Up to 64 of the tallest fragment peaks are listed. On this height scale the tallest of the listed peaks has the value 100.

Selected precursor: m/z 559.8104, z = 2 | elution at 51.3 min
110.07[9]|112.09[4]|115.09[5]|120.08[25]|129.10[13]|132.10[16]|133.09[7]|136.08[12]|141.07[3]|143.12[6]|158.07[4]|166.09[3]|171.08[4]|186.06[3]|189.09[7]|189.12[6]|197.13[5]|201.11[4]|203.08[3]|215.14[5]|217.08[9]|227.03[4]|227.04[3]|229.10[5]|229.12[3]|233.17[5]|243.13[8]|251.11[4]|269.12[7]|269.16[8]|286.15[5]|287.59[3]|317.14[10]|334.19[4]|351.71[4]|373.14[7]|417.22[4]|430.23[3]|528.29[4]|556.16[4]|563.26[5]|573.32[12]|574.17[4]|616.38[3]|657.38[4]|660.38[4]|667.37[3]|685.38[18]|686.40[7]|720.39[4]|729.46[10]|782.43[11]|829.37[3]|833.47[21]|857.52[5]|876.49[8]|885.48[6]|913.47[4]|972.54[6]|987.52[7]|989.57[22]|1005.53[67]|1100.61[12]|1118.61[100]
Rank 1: ERFIRPMGL
Confidence in the match: near certain
Mods: none
Chemical formula: C50H83N15O12S
Share of listed intensity explained: 48%
Bonds covered: 7 of 8
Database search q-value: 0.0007
Source protein: Ribosome biogenesis protein NSA2 homolog (NSA2, O95478)
Organism: Homo sapiens
Precursor neutral mass: 1117.606 Da
Stretches of unproven order: P6-M7
What each peak is:
110.07[9] unknown|112.09[4] imm R-NH3|115.09[5] unknown|120.08[25] imm F|129.10[13] unknown|132.10[16] y1|133.09[7] unknown|136.08[12] unknown|141.07[3] unknown|143.12[6] unknown|158.07[4] unknown|166.09[3] unknown|171.08[4] unknown|186.06[3] unknown|189.09[7] unknown|189.12[6] y2|197.13[5] unknown|201.11[4] unknown|203.08[3] unknown|215.14[5] unknown|217.08[9] unknown|227.03[4] unknown|227.04[3] unknown|229.10[5] unknown|229.12[3] unknown|233.17[5] unknown|243.13[8] unknown|251.11[4] unknown|269.12[7] b2-NH3|269.16[8] unknown|286.15[5] b2|287.59[3] unknown|317.14[10] unknown|334.19[4] unknown|351.71[4] b5²⁺|373.14[7] unknown|417.22[4] y4|430.23[3] unknown|528.29[4] b4-H2O|556.16[4] unknown|563.26[5] unknown|573.32[12] y5|574.17[4] unknown|616.38[3] unknown|657.38[4] unknown|660.38[4] unknown|667.37[3] unknown|685.38[18] b5-NH3|686.40[7] y6|720.39[4] unknown|729.46[10] unknown|782.43[11] b6-NH3|829.37[3] unknown|833.47[21] y7|857.52[5] unknown|876.49[8] unknown|885.48[6] unknown|913.47[4] b7-NH3|972.54[6] y8-NH3|987.52[7] b8|989.57[22] y8|1005.53[67] unknown|1100.61[12] unknown|1118.61[100] precursor

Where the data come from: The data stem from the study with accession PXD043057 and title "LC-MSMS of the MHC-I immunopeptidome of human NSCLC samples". The sample was obtained from Homo sapiens. Frozen tumor tissue homogenized in CHAPS lysis buffer; MHC I complexes immunoprecipitated with W6/32 antibody beads, acid-eluted, peptides desalted on C18 stage tips; label-free nanoLC-MS/MS (C18, positive mode) on Q Exactive HF or Orbitrap Exploris 480. Recorded for this sample: material: lung tumor tissue; clinical group: non-small cell lung carcinoma; extract: MHC class I immunoprecipitation (W6/32), eluted peptides. A protease was not used on the sample before the peptides were measured.